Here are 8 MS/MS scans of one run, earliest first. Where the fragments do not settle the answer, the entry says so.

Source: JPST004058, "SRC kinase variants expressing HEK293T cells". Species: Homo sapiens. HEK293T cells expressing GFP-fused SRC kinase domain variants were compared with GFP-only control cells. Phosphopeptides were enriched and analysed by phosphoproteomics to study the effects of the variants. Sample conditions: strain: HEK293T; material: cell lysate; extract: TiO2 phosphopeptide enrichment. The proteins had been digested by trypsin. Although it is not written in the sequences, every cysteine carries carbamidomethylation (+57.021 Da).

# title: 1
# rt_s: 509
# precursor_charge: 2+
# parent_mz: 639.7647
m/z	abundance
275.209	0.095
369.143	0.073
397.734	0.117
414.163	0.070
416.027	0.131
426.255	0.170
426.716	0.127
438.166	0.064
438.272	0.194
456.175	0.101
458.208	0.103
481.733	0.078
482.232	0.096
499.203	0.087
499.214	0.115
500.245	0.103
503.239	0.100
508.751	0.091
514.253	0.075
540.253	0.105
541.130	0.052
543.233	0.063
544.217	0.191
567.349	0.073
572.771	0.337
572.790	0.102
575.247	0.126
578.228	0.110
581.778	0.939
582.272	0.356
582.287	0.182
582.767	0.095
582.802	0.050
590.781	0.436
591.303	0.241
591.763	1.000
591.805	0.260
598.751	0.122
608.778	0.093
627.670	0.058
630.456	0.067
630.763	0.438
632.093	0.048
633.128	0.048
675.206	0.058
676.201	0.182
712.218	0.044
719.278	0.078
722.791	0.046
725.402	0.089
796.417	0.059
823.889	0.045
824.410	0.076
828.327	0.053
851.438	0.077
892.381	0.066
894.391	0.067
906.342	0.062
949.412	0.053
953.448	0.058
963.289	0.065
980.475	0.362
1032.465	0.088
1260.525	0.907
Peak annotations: 275.209 y2 +KK; 438.272 y3 +Y; 892.381 y7; 949.412 y8 +G; 575.247 y10^2+ +AE; 712.218 b7; 851.438 y8-H3PO4; 980.475 y9-H3PO4; 369.143 b4-H2O; 456.175 b5-H3PO4; 906.342 b9-H3PO4; 590.781 precursor-H3PO4^2+; 630.763 precursor-H2O^2+
Possible peptides:
1. EAEGS[Phospho]SAEYKK, 55%
2. EAEGSS[Phospho]AEYKK, 45%
Positional isomers that this scan does not fully resolve.
Protein match: Nuclear autoantigenic sperm protein (NASP, P49321); Position in protein: 627-637

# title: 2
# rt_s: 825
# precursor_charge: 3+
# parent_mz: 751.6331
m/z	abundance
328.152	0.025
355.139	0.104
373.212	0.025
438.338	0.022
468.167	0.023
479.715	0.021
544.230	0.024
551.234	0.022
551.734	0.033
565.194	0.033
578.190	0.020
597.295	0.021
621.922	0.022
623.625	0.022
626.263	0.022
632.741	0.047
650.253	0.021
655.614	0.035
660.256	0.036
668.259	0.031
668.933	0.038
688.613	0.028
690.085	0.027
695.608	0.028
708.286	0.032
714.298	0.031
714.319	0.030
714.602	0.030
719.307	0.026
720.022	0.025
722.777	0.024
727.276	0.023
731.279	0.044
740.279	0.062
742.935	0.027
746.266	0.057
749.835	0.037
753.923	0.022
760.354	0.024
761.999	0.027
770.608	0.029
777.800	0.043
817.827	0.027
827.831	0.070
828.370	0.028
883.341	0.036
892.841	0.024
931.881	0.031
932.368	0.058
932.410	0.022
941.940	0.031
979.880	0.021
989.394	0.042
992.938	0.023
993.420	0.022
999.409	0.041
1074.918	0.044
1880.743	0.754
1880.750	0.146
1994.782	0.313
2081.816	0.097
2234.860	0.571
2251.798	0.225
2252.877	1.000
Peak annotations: 632.741 y11^2+; 827.831 y15^2+; 1880.743 y17 +PE; 1994.782 y18 +N; 2081.816 y19 +S; 883.341 y16-H2O^2+; 931.881 y17-H2O^2+; 932.368 y17-NH3^2+; 989.394 y18-NH3^2+; 355.139 b4-H2O; 2252.877 precursor; 328.152 internal PET
Possible peptides:
1. NGSNPETTTSGGCHS[Phospho]PEDTPK, 55%
2. NGSNPETTTSGGCHSPEDT[Phospho]PK, 30%
Positional isomers that this scan does not fully resolve.
Protein match: Golgin subfamily A member 2 (GOLGA2, Q08379); Position in protein: 52-72

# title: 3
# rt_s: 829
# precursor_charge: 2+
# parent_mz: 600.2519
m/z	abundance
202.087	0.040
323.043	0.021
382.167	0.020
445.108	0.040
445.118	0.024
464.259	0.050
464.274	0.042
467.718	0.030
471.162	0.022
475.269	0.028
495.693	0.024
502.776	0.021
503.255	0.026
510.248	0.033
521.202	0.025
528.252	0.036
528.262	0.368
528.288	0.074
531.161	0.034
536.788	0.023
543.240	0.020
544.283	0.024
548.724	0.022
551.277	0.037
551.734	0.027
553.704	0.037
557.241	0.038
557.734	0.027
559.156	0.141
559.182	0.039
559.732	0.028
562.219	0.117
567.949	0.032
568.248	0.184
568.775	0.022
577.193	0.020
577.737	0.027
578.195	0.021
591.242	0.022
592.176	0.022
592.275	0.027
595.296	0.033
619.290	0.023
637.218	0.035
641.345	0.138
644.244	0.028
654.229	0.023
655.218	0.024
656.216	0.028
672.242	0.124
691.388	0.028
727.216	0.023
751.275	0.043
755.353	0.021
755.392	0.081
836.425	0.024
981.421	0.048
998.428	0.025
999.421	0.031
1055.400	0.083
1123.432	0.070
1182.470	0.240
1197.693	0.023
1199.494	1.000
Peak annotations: 528.262 y4; 641.345 y5 +L; 755.392 y6 +N; 998.428 y7 +Y[Phospho]; 445.108 b3 +SNY[Phospho]; 559.156 b4 +N; 672.242 b5 +L; 510.248 y4-H2O; 691.388 y6-CH4SO; 654.229 b5-H2O; 655.218 b5-NH3; 751.275 b6-H2O; 531.161 a4; 644.244 a5; 591.242 precursor-H2O^2+; 1199.494 precursor; 471.162 internal Y[Phospho]NL
Possible peptides:
1. SNY[Phospho]NLPM[Oxidation]HK, 98%
Molecular formula: C48H75N14O18PS; Bonds covered: 4 of 8; Protein match: Large ribosomal subunit protein uL4 (RPL4, P36578); Position in protein: 275-283

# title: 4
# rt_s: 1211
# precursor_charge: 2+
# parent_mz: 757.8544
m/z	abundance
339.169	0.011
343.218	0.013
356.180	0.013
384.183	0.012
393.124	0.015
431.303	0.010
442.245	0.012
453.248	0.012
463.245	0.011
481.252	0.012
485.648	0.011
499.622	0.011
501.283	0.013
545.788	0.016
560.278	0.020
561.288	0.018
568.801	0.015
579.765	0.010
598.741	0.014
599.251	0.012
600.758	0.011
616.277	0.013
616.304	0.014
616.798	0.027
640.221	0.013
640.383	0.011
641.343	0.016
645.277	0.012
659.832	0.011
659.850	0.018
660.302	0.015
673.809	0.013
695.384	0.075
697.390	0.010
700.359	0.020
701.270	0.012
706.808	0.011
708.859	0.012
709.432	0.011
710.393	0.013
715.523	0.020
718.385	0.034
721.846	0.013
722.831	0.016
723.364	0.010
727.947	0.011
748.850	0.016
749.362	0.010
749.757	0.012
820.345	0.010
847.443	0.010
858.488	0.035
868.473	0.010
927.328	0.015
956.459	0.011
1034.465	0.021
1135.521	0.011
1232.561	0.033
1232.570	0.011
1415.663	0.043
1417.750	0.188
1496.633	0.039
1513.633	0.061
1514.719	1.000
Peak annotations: 501.283 y5; 695.384 y7 +PP; 1034.465 y10 +ATS[Phospho]; 1135.521 y11 +T; 1232.570 y12 +P; 616.798 y12^2+; 673.809 y13^2+ +N; 708.859 precursor-H3PO4^2+; 748.850 precursor-H2O^2+
Possible peptides:
1. APNPTATS[Phospho]PPASAPR, 65%
2. APNPTAT[Phospho]SPPASAPR, 20%
Positional isomers that this scan does not fully resolve.
Protein match: Coiled-coil domain-containing protein 71 (CCDC71, Q8IV32); Position in protein: 90-104

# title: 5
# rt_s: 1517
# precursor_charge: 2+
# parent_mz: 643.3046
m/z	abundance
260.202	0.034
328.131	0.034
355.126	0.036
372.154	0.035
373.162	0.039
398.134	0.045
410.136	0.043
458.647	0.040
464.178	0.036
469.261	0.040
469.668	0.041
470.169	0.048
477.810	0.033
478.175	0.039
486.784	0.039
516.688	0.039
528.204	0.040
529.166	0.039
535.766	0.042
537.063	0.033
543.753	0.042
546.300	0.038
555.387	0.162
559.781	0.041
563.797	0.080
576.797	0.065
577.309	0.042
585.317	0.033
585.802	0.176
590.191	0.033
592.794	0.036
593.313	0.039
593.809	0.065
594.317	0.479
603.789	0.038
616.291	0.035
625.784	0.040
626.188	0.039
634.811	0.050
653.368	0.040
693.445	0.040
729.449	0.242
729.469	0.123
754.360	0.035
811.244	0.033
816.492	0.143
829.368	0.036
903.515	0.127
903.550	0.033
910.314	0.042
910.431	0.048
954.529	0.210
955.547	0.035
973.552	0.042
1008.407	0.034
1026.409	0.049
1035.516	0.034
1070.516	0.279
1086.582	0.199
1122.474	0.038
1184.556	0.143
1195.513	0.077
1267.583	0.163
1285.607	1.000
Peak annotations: 260.202 y2 +LK; 555.387 y5 +PVV; 729.449 y7 +SS; 816.492 y8 +S; 903.515 y9 +S; 1070.516 y10 +S[Phospho]; 535.766 y10^2+; 1184.556 y11 +N; 1026.409 b10; 1086.582 y11-H3PO4; 372.154 b4-H3PO4; 626.188 b6-H2O; 811.244 b8-NH3; 829.368 b9-H3PO4; 910.314 b9-NH3; 1008.407 b10-H2O; 1122.474 b11-NH3; 594.317 precursor-H3PO4^2+; 1285.607 precursor
Possible peptides:
1. TNS[Phospho]SSSSPVVLK, 95%
Molecular formula: C50H89N14O23P; Bonds covered: 7 of 11; Protein match: BRCA2-interacting transcriptional repressor EMSY (EMSY, Q7Z589); Position in protein: 207-218

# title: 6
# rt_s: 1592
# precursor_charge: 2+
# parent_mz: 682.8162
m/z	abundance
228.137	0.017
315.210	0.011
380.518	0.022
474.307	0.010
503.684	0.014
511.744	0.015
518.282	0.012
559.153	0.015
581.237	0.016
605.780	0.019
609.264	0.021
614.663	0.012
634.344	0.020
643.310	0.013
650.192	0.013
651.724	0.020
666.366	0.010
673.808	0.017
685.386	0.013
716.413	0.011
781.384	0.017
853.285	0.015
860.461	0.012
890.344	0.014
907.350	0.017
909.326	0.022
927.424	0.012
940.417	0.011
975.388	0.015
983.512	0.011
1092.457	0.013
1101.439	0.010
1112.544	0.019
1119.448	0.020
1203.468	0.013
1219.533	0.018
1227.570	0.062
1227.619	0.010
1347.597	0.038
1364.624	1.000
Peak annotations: 983.512 y8; 1112.544 y9 +E; 1227.570 y10 +D; 609.264 b5; 909.326 b7 +Y[Phospho]G; 503.684 b8^2+ +P; 1119.448 b9 +I; 605.780 y10-NH3^2+; 1101.439 b9-H2O; 673.808 precursor-H2O^2+; 1364.624 precursor
Possible peptides:
1. HDENLY[Phospho]GPIVK, 90%
Molecular formula: C58H90N15O21P; Bonds covered: 7 of 10; Protein match: Protein O-glucosyltransferase 2 (POGLUT2, Q6UW63); Position in protein: 342-352

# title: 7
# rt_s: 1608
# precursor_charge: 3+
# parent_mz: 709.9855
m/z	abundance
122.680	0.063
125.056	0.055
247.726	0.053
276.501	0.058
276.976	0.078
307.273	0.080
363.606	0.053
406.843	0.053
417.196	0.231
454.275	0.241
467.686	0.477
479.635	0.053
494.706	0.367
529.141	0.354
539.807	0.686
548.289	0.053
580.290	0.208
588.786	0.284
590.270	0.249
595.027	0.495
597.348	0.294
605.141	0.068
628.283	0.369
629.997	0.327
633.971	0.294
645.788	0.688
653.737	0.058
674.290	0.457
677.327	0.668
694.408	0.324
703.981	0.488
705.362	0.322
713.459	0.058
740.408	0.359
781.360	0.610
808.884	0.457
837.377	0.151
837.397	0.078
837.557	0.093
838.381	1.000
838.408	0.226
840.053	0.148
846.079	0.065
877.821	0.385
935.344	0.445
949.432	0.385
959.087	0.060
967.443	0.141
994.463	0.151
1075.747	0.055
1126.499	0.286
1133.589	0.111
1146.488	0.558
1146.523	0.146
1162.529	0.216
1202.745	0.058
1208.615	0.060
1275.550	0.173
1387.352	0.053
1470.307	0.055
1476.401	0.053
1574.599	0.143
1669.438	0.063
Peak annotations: 781.360 y7; 838.381 y8 +G; 588.786 y11^2+ +PLQ; 1162.529 b11; 645.788 b12^2+ +Q; 674.290 b13^2+ +G; 454.275 y4-H3PO4; 740.408 y8-H3PO4; 949.432 y9-NH3; 539.807 y11-H3PO4^2+; 580.290 y11-NH3^2+; 705.362 y14-H3PO4^2+; 935.344 b9-NH3; 467.686 b9-H2O^2+; 677.327 precursor-H3PO4^3+; 703.981 precursor-H2O^3+
Possible peptides:
1. QGSNPHESDPLQGSAALS[Phospho]PR, 90%
Molecular formula: C84H135N28O35P; Bonds covered: 4 of 19; Protein match: Homeobox protein DLX-6 (DLX6, P56179); Position in protein: 110-129

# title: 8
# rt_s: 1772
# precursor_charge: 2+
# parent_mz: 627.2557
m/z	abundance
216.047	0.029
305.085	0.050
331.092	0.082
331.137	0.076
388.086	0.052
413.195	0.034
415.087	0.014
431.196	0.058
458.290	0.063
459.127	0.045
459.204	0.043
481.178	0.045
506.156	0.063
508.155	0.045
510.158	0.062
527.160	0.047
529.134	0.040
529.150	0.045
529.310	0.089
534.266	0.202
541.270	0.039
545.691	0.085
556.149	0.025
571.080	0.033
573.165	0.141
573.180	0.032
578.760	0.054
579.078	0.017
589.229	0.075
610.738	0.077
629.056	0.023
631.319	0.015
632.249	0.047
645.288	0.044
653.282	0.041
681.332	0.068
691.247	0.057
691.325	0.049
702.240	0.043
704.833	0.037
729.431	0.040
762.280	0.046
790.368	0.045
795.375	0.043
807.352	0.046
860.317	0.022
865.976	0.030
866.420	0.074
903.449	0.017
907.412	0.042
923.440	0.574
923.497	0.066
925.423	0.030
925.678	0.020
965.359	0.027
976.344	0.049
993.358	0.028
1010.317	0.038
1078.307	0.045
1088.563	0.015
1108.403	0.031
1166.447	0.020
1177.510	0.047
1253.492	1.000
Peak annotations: 534.266 y4; 681.332 y5 +F; 795.375 y6 +N; 866.420 y7 +A; 923.440 y8 +G; 1166.447 y9 +Y[Phospho]; 388.086 b3 +SY[Phospho]G; 459.127 b4 +A; 573.165 b5 +N; 993.358 b8 +FSW; 556.149 b5-NH3; 702.240 b6-H2O; 965.359 a8; 1253.492 precursor
Possible peptides:
1. SY[Phospho]GANFSWNK, 95%
Molecular formula: C54H73N14O19P; Bonds covered: 7 of 9; Protein match: NADH dehydrogenase [ubiquinone] iron-sulfur protein 4, mitochondrial (NDUFS4, O43181); Position in protein: 159-168